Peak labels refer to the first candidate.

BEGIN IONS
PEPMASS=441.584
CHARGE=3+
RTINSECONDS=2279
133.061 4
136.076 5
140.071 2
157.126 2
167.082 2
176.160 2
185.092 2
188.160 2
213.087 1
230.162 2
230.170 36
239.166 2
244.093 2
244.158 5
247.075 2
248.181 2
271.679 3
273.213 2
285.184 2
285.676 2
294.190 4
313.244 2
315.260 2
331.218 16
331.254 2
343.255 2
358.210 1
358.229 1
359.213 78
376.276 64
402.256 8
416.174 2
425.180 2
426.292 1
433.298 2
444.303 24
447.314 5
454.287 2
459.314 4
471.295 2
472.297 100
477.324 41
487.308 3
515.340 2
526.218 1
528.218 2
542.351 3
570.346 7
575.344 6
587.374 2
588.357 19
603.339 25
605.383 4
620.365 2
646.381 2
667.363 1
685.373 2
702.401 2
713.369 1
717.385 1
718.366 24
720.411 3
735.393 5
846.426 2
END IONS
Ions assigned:
376.276,y1 +K(tmt)
477.324,y2 +T
239.166,y2^2+
605.383,y3 +Q
720.411,y4 +D
359.213,b1 +(tmt)-E
472.297,b2 +L
603.339,b3 +M
718.366,b4 +D
846.426,b5 +Q
459.314,y2-H2O
230.162,y2-H2O^2+
587.374,y3-H2O
588.357,y3-NH3
294.190,y3-H2O^2+
702.401,y4-H2O
454.287,b2-H2O
331.218,a1
444.303,a2
575.344,a3
244.093,DQ internal
247.075,MD internal
230.170,intact tag
Ranked matches:
  (tmt)-ELMDQTK(tmt), probability 50%
  (tmt)-EIMDQTK(tmt), probability 50%
Observed mass: 1321.730 Da

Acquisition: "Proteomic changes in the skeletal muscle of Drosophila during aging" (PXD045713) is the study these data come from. The sample is from Drosophila melanogaster. Recorded for this sample: run type: fraction series; strain: w1118; material: thorax (skeletal muscle), male; mixed conditions: age 1 week and 8 weeks; fraction: 11. enzyme=trypsin. The measurements used Orbitrap Fusion as the mass spectrometer and HCD for fragmentation.